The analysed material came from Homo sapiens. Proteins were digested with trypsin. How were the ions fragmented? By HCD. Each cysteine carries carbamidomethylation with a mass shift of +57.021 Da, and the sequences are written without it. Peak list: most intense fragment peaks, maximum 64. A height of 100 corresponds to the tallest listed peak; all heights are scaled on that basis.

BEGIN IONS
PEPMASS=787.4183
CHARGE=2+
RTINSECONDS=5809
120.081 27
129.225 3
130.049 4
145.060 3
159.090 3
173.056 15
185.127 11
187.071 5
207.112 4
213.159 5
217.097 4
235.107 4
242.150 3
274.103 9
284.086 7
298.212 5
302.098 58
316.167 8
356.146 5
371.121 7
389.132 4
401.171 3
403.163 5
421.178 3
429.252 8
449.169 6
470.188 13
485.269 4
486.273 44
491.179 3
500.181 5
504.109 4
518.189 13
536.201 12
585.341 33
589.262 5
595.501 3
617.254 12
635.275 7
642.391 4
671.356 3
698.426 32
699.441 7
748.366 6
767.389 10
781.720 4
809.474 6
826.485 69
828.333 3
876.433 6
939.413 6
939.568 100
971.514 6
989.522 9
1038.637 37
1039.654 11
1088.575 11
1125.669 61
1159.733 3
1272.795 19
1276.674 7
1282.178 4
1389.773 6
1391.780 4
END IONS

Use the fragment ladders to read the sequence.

The precursor's neutral mass is 1572.822 Da, given m/z 787.4183 and charge 2+.

y series | from C-terminus | start H2O + H+ (19.018):
y1 185.127: +166.109 = R(+10.01)
y2 298.212: +113.085 = L/I
y3 429.252: +131.040 = M
y4 486.273: +57.021 = G
y5 585.341: +99.068 = V
y6 698.426: +113.085 = L/I
y7 826.485: +128.059 = Q
y8 939.568: +113.083 = L/I
y9 1038.637: +99.069 = V
y10 1125.669: +87.032 = S
From the last y ion to the intact peptide (MH+): 448.16 = residues not identified by this step

b series, N-terminal residue first, counted from a proton (1.007):
b2 173.056: +172.049 = a gap that fits D + G (order open)
b3 302.098: +129.042 = E
b4 449.169: +147.071 = F
b5 536.201: +87.032 = S
b6 635.275: +99.074 = V
b? 1088.575: +453.300 = residues not identified by this step

That gives <172.049>EFSVLQLVGMLR(+10); these steps do not settle the rest. I and L are not distinguished.

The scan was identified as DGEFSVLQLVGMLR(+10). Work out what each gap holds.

DG accounts for the 172.049 gap (calc. 172.048).
The peptide's calculated mass is 1572.821 Da.

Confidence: confident
Peak labels:
  939.568 y8
  826.485 y7
  1125.669 y10
  302.098 b3
  486.273 y4
  1038.637 y9
  585.341 y5
  698.426 y6
  120.081 F immonium
  173.056 b2
  518.189 b5-H2O
  617.254 b6-H2O
  536.201 b5
  1039.654 y9 13C
  185.127 y1
  1088.575 b10
  274.103 a3
  429.252 y3
  284.086 b3-H2O
  635.275 b6
  699.441 y6 13C
  449.169 b4
  298.212 y2
  213.159 int VL
  187.071 int GE
  235.107 int FS
  207.112 int FS-CO
  217.097 int FS-H2O
  145.060 a2
  242.150 int LQ
  421.178 a4